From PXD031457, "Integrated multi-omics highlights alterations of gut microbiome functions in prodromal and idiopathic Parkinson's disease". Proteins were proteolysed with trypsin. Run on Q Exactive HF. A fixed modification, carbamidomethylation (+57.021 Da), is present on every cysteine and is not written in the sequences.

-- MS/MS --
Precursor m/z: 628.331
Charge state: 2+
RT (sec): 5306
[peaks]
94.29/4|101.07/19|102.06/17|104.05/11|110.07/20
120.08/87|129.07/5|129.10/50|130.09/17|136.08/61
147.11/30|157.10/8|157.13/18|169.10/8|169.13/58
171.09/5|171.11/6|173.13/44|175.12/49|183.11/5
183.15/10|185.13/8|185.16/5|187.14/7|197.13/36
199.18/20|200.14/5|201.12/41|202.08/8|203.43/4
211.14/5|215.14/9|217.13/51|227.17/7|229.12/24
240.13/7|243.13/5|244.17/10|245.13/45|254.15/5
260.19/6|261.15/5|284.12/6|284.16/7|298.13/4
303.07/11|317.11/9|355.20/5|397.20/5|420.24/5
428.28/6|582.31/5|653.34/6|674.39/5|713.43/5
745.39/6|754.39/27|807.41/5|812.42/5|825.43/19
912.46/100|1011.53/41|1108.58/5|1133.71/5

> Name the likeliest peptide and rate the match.
FPVSATAMLYR, 0.99

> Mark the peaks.
y8+ (912.46) | immonium F (120.08) | immonium Y (136.08) | internal PV-CO (169.13) | a2+ (217.13) | y1+ (175.12) | b2+ (245.13) | y9+ (1011.53) | internal PV (197.13) | y6+ (754.39) | y7+ (825.43) | immonium M (104.05) | internal PVS (284.16) | y5+ (653.34) | y10+ (1108.58) | y7-H2O+ (807.41) | y4+ (582.31) | internal PVSA (355.20)

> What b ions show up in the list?
b2.

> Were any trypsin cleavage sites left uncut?
None were missed.

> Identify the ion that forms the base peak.
You are looking at y8+ at m/z 912.46, which corresponds to the last 8 residues (SATAMLYR), charge 1+.

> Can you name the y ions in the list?
y1, y4, y5, y6, y7, y8, y9 and y10.